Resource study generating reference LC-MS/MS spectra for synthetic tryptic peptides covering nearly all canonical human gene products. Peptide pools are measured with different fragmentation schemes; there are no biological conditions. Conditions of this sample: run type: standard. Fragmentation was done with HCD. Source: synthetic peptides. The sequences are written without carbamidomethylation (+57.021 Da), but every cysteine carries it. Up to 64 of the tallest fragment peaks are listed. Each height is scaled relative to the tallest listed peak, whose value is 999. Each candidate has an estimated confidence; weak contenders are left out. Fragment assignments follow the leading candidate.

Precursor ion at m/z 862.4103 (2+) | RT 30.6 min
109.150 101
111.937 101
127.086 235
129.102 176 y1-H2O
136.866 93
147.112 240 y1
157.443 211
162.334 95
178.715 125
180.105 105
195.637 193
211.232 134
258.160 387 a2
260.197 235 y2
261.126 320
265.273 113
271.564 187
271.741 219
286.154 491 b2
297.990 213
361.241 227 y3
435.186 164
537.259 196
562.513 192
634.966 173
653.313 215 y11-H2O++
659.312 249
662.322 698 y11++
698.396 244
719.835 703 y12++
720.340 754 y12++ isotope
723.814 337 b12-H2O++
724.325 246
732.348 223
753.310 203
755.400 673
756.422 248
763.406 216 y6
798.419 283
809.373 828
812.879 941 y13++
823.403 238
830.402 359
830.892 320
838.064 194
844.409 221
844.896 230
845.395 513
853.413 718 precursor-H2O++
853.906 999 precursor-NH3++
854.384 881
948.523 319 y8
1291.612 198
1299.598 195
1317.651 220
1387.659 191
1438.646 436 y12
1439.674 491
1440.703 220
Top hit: VWDCNTGKCLETLK
Probability: 0.99
Modifications: only the fixed ones | Observed mass: 1722.806 Da